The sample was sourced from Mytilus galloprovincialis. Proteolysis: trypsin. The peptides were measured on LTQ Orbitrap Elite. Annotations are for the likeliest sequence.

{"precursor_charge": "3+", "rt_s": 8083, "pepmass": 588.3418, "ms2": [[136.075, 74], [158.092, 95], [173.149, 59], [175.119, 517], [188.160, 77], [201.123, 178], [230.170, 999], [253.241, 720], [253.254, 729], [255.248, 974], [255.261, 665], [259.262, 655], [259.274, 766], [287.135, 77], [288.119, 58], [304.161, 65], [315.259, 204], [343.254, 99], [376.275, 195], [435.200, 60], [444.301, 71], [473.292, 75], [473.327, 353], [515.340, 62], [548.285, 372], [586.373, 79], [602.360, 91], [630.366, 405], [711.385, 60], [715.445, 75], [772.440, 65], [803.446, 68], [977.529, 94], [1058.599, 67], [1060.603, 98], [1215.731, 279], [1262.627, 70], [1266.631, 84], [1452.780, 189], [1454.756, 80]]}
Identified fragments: {"230.170": "whole tag", "175.119": "y1", "630.366": "b4", "548.285": "y4", "1215.731": "b7", "315.259": "a1", "343.254": "b1", "158.092": "y1-NH3", "586.373": "internal-DLK[+229.1629]", "287.135": "y2-NH3", "444.301": "b2", "304.161": "y2", "515.340": "b3", "435.200": "y3", "288.119": "internal-TAD"}
Possible peptides:
- [+229.1629]-ITADLK[+229.1629]DIMER (confidence 99%)
Elemental formula: C71[13C]8H137N17[15N]2O23S
Share of listed intensity explained: 34%
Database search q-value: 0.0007
Protein match: Uncharacterized protein (MGAL_10B066205, A0A8B6CTF2)
Taxon: Mytilus galloprovincialis
Measured neutral mass: 1762.004 Da
Order not fixed by the main ion series: L5-D7